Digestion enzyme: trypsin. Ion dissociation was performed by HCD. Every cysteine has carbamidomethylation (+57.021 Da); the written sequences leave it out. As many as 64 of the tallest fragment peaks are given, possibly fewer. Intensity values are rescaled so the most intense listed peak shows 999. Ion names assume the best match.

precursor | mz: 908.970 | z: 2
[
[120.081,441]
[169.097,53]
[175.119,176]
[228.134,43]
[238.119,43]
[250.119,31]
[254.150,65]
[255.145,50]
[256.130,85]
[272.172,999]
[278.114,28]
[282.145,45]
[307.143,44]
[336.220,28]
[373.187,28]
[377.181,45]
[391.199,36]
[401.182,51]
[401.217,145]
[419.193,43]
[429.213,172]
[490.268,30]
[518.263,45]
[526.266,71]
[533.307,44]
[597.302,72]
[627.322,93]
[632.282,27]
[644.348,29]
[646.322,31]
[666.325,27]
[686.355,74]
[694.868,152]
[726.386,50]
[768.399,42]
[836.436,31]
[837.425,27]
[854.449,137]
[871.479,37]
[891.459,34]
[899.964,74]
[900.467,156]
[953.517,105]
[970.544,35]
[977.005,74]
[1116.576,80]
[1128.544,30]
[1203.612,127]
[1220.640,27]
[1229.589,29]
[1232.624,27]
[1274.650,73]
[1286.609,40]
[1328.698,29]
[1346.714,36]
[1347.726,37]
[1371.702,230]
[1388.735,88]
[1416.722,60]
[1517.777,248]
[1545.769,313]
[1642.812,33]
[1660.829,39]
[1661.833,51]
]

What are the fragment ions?
- 175.12: y1
- 272.17: y2
- 401.22: y3
- 644.35: y5
- 871.48: y7
- 970.54: y8
- 1220.64: y10
- 1388.74: y12
- 694.87: y12^2
- 768.40: y13^2
- 282.15: b3
- 429.21: b4
- 526.27: b5
- 597.30: b6
- 1416.72: b13
- 1545.77: b14
- 1642.81: b15
- 255.15: y2-17
- 627.32: y5-17
- 726.39: y6-17
- 854.45: y7-17
- 953.52: y8-17
- 1116.58: y9-17
- 1203.61: y10-17
- 1274.65: y11-17
- 1371.70: y12-17
- 686.36: y12-17^2
- 1517.78: y13-18
- 666.33: b7-18
- 254.15: a3
- 899.96: p-18^2
- 900.47: p-17^2
- 169.10: PA internal
- 228.13: VQ internal
- 238.12: PAS-18 internal
- 256.13: PAS internal
- 391.20: YVQ internal
- 419.19: PASY internal
- 490.27: YVQV internal
- 518.26: PASYV internal
- 646.32: PASYVQ internal
- 120.08: imm. F

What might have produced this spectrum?
[Gln->pyro-Glu]-QGIFPASYVQVSREPR
How sure: 99%